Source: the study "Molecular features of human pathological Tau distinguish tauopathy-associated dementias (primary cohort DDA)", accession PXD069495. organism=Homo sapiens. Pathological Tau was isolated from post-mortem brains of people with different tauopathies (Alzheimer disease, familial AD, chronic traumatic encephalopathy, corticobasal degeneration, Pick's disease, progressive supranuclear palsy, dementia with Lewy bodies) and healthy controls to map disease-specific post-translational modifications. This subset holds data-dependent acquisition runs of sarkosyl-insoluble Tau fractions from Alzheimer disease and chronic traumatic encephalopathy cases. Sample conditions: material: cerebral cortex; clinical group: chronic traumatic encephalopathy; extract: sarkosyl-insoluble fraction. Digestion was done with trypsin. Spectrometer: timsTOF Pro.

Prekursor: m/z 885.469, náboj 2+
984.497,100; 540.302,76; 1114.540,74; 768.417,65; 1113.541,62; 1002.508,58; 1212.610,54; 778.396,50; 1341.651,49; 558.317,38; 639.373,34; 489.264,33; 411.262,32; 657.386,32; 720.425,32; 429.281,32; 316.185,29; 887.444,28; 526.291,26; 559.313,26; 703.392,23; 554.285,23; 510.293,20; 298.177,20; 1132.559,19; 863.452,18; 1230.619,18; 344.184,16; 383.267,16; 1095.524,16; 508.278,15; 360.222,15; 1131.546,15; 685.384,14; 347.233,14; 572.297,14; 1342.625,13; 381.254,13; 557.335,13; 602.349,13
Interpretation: TITLEVE[Dehydrated]PSDTIENVK
Assignment confidence: 30%
Could also be: TITLEVEPSDT[Dehydrated]IENVK (confidence 25%); TITLEVEPS[Dehydrated]DTIENVK (confidence 15%); TITLEVEPSD[Dehydrated]TIENVK (confidence 15%)
The peaks do not settle the modification site.
Ion assignments, assuming the first:
  298.177 b3-H2O+
  316.185 b3+
  344.184 int. TLE
  360.222 y3+
  411.262 b4-H2O+
  489.264 y4+
  540.302 b5-H2O+
  558.317 b5+
  602.349 y5+
  639.373 b6-H2O+
  657.386 b6+
  685.384 y6-H2O+
  703.392 y6+
  768.417 b7+
  778.396 y14++
  887.444 y8-H2O+
  984.497 y9-H2O+
  1002.508 y9+
  1095.524 y10-H2O+
  1113.541 y10+
  1114.540 y10+ 13C
  1212.610 y11+
  1341.651 y12+